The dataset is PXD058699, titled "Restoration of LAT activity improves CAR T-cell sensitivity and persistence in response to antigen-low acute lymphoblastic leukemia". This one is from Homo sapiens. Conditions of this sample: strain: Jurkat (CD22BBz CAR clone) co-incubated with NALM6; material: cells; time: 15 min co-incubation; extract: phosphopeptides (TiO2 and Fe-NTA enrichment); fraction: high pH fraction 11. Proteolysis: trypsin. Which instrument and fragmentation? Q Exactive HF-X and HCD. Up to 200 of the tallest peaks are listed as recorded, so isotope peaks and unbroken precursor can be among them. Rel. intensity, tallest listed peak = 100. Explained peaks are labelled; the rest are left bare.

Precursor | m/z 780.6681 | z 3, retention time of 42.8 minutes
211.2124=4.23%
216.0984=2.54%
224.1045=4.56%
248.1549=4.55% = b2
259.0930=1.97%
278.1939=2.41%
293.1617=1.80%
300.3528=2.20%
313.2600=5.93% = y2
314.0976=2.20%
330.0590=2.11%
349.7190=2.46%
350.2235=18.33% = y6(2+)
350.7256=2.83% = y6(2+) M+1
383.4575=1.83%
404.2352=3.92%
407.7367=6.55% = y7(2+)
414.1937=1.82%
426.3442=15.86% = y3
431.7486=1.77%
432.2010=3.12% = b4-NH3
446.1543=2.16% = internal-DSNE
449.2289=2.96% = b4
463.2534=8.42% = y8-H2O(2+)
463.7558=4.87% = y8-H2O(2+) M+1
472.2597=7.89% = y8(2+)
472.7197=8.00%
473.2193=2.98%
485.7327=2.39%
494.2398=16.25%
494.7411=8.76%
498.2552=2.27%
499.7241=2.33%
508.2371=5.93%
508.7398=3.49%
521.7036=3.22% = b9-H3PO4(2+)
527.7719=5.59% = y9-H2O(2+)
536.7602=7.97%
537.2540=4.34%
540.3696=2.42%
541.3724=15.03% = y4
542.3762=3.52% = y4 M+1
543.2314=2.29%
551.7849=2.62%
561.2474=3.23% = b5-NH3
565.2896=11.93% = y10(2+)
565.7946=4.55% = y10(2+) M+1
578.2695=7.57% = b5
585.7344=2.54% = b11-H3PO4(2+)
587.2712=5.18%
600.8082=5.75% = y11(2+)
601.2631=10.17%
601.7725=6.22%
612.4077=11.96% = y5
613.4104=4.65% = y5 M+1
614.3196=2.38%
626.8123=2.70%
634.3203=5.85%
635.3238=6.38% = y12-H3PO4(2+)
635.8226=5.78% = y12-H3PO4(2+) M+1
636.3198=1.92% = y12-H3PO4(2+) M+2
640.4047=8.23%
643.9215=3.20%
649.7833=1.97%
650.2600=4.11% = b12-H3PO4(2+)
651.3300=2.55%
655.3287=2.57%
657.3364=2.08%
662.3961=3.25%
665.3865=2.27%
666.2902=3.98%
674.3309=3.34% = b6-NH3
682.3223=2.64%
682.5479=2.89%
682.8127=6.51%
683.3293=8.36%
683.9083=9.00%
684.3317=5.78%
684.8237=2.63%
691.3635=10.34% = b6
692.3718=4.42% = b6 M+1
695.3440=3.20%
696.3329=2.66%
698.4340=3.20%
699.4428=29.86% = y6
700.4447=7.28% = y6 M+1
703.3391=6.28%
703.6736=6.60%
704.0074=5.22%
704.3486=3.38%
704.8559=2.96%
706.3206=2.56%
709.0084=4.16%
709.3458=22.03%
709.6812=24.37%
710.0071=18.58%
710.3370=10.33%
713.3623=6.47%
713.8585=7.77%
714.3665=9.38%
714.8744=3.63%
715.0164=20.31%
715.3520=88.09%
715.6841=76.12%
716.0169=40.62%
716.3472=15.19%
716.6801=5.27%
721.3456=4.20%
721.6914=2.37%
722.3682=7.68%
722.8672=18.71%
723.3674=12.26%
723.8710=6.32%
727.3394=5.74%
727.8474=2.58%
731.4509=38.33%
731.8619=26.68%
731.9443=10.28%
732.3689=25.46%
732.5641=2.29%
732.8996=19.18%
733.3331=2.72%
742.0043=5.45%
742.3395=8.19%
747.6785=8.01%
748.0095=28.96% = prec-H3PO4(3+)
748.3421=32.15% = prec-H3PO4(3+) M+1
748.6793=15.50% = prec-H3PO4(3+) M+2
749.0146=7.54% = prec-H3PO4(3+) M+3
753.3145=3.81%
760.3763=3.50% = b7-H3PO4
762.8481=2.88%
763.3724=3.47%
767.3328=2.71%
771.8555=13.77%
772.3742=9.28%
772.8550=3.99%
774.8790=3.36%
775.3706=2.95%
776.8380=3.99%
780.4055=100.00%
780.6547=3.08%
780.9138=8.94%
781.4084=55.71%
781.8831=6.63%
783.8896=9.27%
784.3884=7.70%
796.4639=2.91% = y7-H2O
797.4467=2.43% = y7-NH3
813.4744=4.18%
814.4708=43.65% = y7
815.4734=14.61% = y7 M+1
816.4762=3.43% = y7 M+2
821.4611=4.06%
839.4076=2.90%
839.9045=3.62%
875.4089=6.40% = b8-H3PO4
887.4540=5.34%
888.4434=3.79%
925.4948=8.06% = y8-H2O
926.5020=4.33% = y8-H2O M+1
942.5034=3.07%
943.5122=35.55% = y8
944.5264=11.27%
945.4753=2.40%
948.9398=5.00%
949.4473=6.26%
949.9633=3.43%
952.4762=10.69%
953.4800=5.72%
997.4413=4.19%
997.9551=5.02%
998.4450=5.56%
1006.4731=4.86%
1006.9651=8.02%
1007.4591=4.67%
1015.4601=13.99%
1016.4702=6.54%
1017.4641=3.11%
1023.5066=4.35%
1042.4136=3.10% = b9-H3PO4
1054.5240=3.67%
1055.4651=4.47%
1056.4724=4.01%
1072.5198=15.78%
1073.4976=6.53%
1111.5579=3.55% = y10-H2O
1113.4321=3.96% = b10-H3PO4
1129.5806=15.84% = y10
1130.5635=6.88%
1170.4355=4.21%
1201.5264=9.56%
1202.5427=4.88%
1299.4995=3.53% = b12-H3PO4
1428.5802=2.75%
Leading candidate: K[Label:2H(4)]DSNELS[Phospho]DS[Phospho]AGEEDSADLK[Label:2H(4)]R[Label:13C(6)]
How sure: 99%
Theoretical neutral mass: 2338.9750 Da | Intensity explained: 28% | Cleavages seen: 13 of 19 | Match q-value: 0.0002 | Protein match: ATPase MORC2 (MORC2, Q9Y6X9) | Position in protein: 771-790 | Species: Homo sapiens | Observed mass: 2338.982 Da | Stretches of unproven order: K1-D2, S3-N4, S7-S9, G11-E12, K19-R20